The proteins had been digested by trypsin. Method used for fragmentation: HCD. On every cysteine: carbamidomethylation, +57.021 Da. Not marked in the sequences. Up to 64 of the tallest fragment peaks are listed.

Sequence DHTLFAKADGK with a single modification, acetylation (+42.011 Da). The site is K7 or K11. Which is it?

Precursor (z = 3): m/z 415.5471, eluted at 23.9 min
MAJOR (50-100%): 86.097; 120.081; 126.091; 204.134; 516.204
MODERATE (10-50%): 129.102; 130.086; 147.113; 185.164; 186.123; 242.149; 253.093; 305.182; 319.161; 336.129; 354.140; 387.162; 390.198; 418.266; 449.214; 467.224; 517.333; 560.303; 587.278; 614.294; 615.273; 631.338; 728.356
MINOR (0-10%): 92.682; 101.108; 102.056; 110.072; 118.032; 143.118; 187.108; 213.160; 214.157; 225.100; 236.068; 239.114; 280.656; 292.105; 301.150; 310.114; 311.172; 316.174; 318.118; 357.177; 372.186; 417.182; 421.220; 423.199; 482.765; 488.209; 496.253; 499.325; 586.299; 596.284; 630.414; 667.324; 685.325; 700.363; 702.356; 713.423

The modification resides on K7; written in full, DHTLFAK[Acetyl]ADGK. The fragment evidence, y2 at 204.134, y3 at 319.161 and y4 at 390.198, agrees with K7 but not with K11.

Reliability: probable
Ion assignments: 86.10: imm. L/I, 101.11: imm. K, 110.07: imm. H, 120.08: imm. F, 126.09: imm. K(ac)-NH3, 129.10: y1-H2O, 130.09: y1-NH3, 143.12: imm. K(ac), 147.11: y1, 186.12: y2-H2O, 187.11: y2-NH3, 204.13: y2, 214.16: int AK[Acetyl]-CO, 225.10: a2, 239.11: int HT, 242.15: int AK[Acetyl], 253.09: b2, 280.66: y5^2+, 301.15: y3-H2O, 316.17: y6^2+, 319.16: y3, 336.13: b3-H2O, 354.14: b3, 357.18: int K[Acetyl]AD, 372.19: y4-H2O, 390.20: y4, 449.21: b4-H2O, 467.22: b4, 560.30: y5, 586.30: a5, 596.28: b5-H2O, 614.29: b5, 631.34: y6, 667.32: b6-H2O, 685.33: b6